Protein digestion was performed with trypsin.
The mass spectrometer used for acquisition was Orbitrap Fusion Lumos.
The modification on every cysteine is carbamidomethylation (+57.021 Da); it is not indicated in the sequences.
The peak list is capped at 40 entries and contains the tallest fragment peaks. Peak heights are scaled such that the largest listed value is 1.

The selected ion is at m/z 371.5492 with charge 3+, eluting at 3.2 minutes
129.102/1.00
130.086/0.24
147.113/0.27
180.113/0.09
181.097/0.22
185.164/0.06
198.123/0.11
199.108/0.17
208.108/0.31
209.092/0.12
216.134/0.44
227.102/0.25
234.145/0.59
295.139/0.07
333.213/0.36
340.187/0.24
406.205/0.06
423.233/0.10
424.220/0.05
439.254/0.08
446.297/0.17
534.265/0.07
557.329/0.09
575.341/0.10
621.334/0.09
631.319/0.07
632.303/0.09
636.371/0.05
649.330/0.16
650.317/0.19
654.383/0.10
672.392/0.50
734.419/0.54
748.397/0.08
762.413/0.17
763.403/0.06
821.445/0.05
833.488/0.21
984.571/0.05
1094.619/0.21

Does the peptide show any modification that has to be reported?
No, nothing to report.

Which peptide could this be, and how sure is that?
QPSKPEIVSK, probability 99%

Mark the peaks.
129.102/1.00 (y1-H2O)
130.086/0.24 (y1-NH3)
147.113/0.27 (y1)
180.113/0.09 (n/a)
181.097/0.22 (n/a)
185.164/0.06 (n/a)
198.123/0.11 (a2)
199.108/0.17 (internal-PE-CO)
208.108/0.31 (b2-H2O)
209.092/0.12 (b2-NH3)
216.134/0.44 (y2-H2O)
227.102/0.25 (internal-PE)
234.145/0.59 (y2)
295.139/0.07 (b3-H2O)
333.213/0.36 (y3)
340.187/0.24 (internal-PEI)
406.205/0.06 (n/a)
423.233/0.10 (b4-H2O)
424.220/0.05 (b4-NH3)
439.254/0.08 (internal-PEIV)
446.297/0.17 (y4)
534.265/0.07 (n/a)
557.329/0.09 (y5-H2O)
575.341/0.10 (y5)
621.334/0.09 (n/a)
631.319/0.07 (n/a)
632.303/0.09 (n/a)
636.371/0.05 (n/a)
649.330/0.16 (b6-H2O)
650.317/0.19 (b6-NH3)
654.383/0.10 (y6-H2O)
672.392/0.50 (y6)
734.419/0.54 (n/a)
748.397/0.08 (n/a)
762.413/0.17 (b7-H2O)
763.403/0.06 (b7-NH3)
821.445/0.05 (n/a)
833.488/0.21 (n/a)
984.571/0.05 (y9)
1094.619/0.21 (n/a)

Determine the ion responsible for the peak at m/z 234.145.
The annotation at m/z 234.145 is y2, which stands for the last 2 residues (SK), charge 1+.

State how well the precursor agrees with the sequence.
Referenced to the computed m/z of 371.5485, the error is +1.8 ppm.

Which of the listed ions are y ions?
y1, y2, y3, y4, y5, y6 and y9.

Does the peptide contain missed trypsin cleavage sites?
Missed sites: 0.